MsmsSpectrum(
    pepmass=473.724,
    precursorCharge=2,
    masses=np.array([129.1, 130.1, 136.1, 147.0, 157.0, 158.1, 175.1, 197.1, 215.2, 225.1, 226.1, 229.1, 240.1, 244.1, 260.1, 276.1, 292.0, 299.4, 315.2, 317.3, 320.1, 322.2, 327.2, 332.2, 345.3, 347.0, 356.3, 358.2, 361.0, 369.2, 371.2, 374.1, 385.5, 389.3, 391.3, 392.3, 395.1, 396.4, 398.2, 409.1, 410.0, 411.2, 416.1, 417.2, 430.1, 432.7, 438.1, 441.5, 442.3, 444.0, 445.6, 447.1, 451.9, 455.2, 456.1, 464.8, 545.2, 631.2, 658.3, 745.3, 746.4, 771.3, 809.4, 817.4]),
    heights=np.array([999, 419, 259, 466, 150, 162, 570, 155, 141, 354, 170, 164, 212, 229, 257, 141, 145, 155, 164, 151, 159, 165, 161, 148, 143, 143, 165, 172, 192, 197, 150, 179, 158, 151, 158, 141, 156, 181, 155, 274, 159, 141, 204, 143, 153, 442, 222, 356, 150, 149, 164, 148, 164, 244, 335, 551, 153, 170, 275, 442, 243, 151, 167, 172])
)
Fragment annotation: nothing assigned
Rank 1: no confident match
Measured neutral mass: 945.433 Da

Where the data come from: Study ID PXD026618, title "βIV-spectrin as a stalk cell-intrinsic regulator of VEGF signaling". This sample is of Mus musculus origin. Conditions of this sample: material: endothelial cells. The instrument used was Orbitrap Fusion Lumos. Expect fragment mass errors of up to 0.5 m/z.